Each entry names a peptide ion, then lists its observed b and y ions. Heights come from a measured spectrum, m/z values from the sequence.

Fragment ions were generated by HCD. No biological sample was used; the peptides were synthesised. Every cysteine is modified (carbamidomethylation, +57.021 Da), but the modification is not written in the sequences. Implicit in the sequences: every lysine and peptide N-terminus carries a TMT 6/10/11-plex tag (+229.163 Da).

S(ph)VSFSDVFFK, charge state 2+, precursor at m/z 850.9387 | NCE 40
m/z 376.276 (I 100) <y1>
m/z 397.169 (I 34) <b1>
m/z 496.237 (I 2) <b2>
m/z 523.344 (I 72) <y2>
m/z 583.269 (I 2) <b3>
m/z 670.413 (I 61) <y3>
m/z 730.337 (I 2) <b4>
m/z 769.481 (I 51) <y4>
m/z 884.508 (I 14) <y5>
m/z 932.396 (I 7) <b6>
m/z 971.540 (I 17) <y6>
m/z 1031.465 (I 2) <b7>
m/z 1118.608 (I 10) <y7>
m/z 1205.640 (I 13) <y8>
m/z 1304.709 (I 6) <y9>

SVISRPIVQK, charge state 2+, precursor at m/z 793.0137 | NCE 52
m/z 317.202 (I 100) <b1>
m/z 376.276 (I 16) <y1>
m/z 416.271 (I 87) <b2>
m/z 504.334 (I 12) <y2>
m/z 529.355 (I 47) <b3>
m/z 603.403 (I 7) <y3>
m/z 616.387 (I 17) <b4>
m/z 772.488 (I 4) <b5>
m/z 813.540 (I 6) <y5>

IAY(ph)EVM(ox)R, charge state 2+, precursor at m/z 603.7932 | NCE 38
m/z 175.119 (I 100) <y1>
m/z 322.154 (I 12) <y2>
m/z 343.254 (I 70) <b1>
m/z 414.291 (I 30) <b2>
m/z 421.223 (I 9) <y3>
m/z 657.321 (I 24) <b3>
m/z 786.364 (I 92) <b4>
m/z 864.332 (I 8) <y6>
m/z 885.432 (I 61) <b5>
m/z 1032.467 (I 8) <b6>

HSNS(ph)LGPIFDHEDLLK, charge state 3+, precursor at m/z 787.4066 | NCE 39
m/z 284.656 (I 3) <b3^2+>
m/z 367.229 (I 31) <b1>
m/z 368.155 (I 3) <b4^2+>
m/z 376.276 (I 100) <y1>
m/z 453.208 (I 7) <b6^2+>
m/z 454.261 (I 14) <b2>
m/z 489.360 (I 61) <y2>
m/z 492.290 (I 24) <y6^2+>
m/z 501.734 (I 4) <b7^2+>
m/z 549.803 (I 4) <y7^2+>
m/z 568.304 (I 22) <b3>
m/z 602.444 (I 50) <y3>
m/z 623.337 (I 7) <y8^2+>
m/z 717.471 (I 60) <y4>
m/z 728.406 (I 7) <y10^2+>
m/z 756.917 (I 8) <y11^2+>
m/z 846.513 (I 44) <y5>
m/z 905.408 (I 9) <b6>
m/z 983.572 (I 16) <y6>
m/z 1098.599 (I 9) <y7>
m/z 1245.668 (I 5) <y8>

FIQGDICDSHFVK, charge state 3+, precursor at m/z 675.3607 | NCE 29
m/z 376.276 (I 41) <y1>
m/z 377.239 (I 7) <b1>
m/z 380.239 (I 39) <y4^2+>
m/z 423.755 (I 41) <y5^2+>
m/z 475.344 (I 66) <y2>
m/z 481.269 (I 3) <y6^2+>
m/z 490.323 (I 9) <b2>
m/z 561.284 (I 18) <y7^2+>
m/z 617.826 (I 51) <y8^2+>
m/z 622.413 (I 100) <y3>
m/z 701.835 (I 60) <b10^2+>
m/z 703.850 (I 9) <y10^2+>
m/z 759.471 (I 15) <y4>
m/z 767.880 (I 3) <y11^2+>
m/z 775.369 (I 46) <b11^2+>
m/z 790.430 (I 57) <b5>
m/z 824.422 (I 14) <y12^2+>
m/z 824.903 (I 23) <b12^2+>
m/z 846.503 (I 10) <y5>
m/z 903.514 (I 23) <b6>
m/z 961.530 (I 9) <y6>
m/z 1063.544 (I 3) <b7>
m/z 1121.561 (I 7) <y7>
m/z 1178.571 (I 39) <b8>
m/z 1265.603 (I 33) <b9>

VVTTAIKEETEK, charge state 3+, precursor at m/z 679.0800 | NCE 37
m/z 329.239 (I 91) <b1>
m/z 376.276 (I 45) <y1>
m/z 428.307 (I 45) <b2>
m/z 505.318 (I 18) <y2>
m/z 529.355 (I 27) <b3>
m/z 586.394 (I 27) <b7^2+>
m/z 606.366 (I 36) <y3>
m/z 611.358 (I 36) <y6^2+>
m/z 630.402 (I 27) <b4>
m/z 650.916 (I 27) <b8^2+>
m/z 667.900 (I 18) <y7^2+>
m/z 701.440 (I 45) <b5>
m/z 703.419 (I 27) <y8^2+>
m/z 715.437 (I 36) <b9^2+>
m/z 735.409 (I 36) <y4>
m/z 753.943 (I 36) <y9^2+>
m/z 765.961 (I 18) <b10^2+>
m/z 804.466 (I 64) <y10^2+>
m/z 814.524 (I 27) <b6>
m/z 830.482 (I 27) <b11^2+>
m/z 854.001 (I 100) <y11^2+>
m/z 864.451 (I 36) <y5>
m/z 1221.709 (I 18) <y6>

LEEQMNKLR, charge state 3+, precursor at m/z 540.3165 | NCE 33
m/z 175.119 (I 66) <y1>
m/z 288.203 (I 6) <y2>
m/z 323.234 (I 6) <y3^2+>
m/z 343.254 (I 18) <b1>
m/z 445.776 (I 6) <y5^2+>
m/z 472.297 (I 46) <b2>
m/z 509.805 (I 60) <y6^2+>
m/z 574.326 (I 40) <y7^2+>
m/z 601.339 (I 56) <b3>
m/z 638.848 (I 42) <y8^2+>
m/z 666.373 (I 86) <b7^2+>
m/z 722.915 (I 100) <b8^2+>
m/z 729.398 (I 44) <b4>
m/z 860.439 (I 8) <b5>
m/z 974.481 (I 6) <b6>
m/z 1147.646 (I 4) <y7>